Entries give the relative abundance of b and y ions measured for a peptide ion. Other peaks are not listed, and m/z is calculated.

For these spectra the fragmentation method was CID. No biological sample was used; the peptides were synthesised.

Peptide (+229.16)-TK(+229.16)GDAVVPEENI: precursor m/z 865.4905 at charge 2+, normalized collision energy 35
375.187,"2" [y3]|515.818,"18" [b6^2]|565.353,"22" [b7^2]|
601.283,"58" [y5]|613.879,"2" [b8^2]|678.400,"13" [b9^2]|
688.476,"3" [b2]|700.351,"11" [y6]|742.922,"12" [b10^2]|
745.497,"1" [b3]|799.943,"34" [b11^2]|860.524,"3" [b4]|
870.457,"2" [y8]|931.561,"5" [b5]|1030.630,"26" [b6]|
1129.698,"100" [b7]|1355.793,"1" [b9]|1484.836,"1" [b10]

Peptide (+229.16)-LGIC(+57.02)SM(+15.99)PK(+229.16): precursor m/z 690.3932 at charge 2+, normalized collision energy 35
343.254,"45" [b1]|376.276,"29" [y1]|400.276,"27" [b2]|
434.217,"1" [y5^2]|473.328,"100" [y2]|490.759,"7" [y6^2]|
513.360,"57" [b3]|519.270,"4" [y7^2]|620.364,"16" [y3]|
673.390,"70" [b4]|707.396,"17" [y4]|760.422,"31" [b5]|
867.427,"43" [y5]|907.458,"49" [b6]|980.511,"10" [y6]|
1004.511,"8" [b7]|1037.532,"42" [y7]

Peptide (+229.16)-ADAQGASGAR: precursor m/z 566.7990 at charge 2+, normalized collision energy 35
175.119,"4" [y1]|246.156,"2" [y2]|301.207,"5" [b1]|
303.178,"1" [y3]|323.667,"1" [y7^2]|390.210,"4" [y4]|
416.234,"75" [b2]|461.247,"4" [y5]|487.271,"19" [b3]|
518.268,"28" [y6]|615.330,"14" [b4]|646.327,"6" [y7]|
672.351,"14" [b5]|717.364,"100" [y8]|743.389,"17" [b6]|
830.421,"10" [b7]|832.391,"15" [y9]|887.442,"9" [b8]|
958.479,"21" [b9]

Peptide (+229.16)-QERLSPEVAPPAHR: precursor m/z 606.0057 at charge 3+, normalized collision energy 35
175.119,"8" [y1]|289.164,"11" [y5^2]|312.178,"3" [y2]|
322.190,"14" [b3^2]|324.682,"1" [y6^2]|358.229,"5" [b1]|
378.732,"3" [b4^2]|383.215,"2" [y3]|422.248,"14" [b5^2]|
470.774,"5" [b6^2]|480.268,"17" [y4]|487.271,"17" [b2]|
530.780,"2" [y10^2]|535.296,"100" [b7^2]|577.320,"74" [y5]|
584.830,"72" [b8^2]|587.322,"8" [y11^2]|620.348,"37" [b9^2]|
643.372,"2" [b3]|648.358,"26" [y6]|665.373,"17" [y12^2]|
668.875,"23" [b10^2]|717.401,"10" [b11^2]|729.894,"9" [y13^2]|
747.426,"32" [y7]|752.920,"41" [b12^2]|756.457,"2" [b4]|
821.449,"40" [b13^2]|843.489,"5" [b5]|876.469,"4" [y8]|
973.521,"13" [y9]|1060.553,"4" [y10]|1069.584,"5" [b7]|
1168.652,"4" [b8]|1173.637,"3" [y11]|1239.689,"19" [b9]|
1504.832,"4" [b12]

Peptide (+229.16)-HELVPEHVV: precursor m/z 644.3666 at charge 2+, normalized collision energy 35
354.214,"3" [y3]|467.763,"1" [b6^2]|496.272,"3" [b2]|
536.293,"100" [b7^2]|580.309,"23" [y5]|585.827,"86" [b8^2]|
609.356,"6" [b3]|679.377,"2" [y6]|708.424,"49" [b4]|
792.461,"1" [y7]|934.520,"11" [b6]|1071.578,"1" [b7]

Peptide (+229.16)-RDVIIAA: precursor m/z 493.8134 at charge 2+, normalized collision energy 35
161.092,"4" [y2]|274.176,"3" [y3]|357.229,"23" [b4^2]|
386.271,"5" [b1]|387.260,"2" [y4]|413.771,"65" [b5^2]|
449.290,"100" [b6^2]|486.329,"12" [y5]|501.298,"10" [b2]|
600.367,"4" [b3]|601.356,"1" [y6]|713.451,"14" [b4]|
826.535,"17" [b5]|897.572,"2" [b6]

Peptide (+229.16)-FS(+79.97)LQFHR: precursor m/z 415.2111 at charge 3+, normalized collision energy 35
156.593,"3" [y2^2]|175.119,"7" [y1]|230.127,"15" [y3^2]|
294.156,"7" [y4^2]|312.178,"15" [y2]|350.698,"20" [y5^2]|
377.239,"100" [b1]|459.246,"62" [y3]|535.257,"7" [b6^2]|
544.237,"8" [b2]|587.305,"6" [y4]|657.321,"2" [b3]|
785.380,"5" [b4]

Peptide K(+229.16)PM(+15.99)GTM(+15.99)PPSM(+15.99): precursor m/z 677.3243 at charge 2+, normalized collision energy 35
447.191,"100" [y4]|455.318,"14" [b2]|594.226,"41" [y5]|
602.353,"5" [b3]|659.375,"32" [b4]|760.422,"5" [b5]|
899.331,"5" [y8]|907.458,"100" [b6]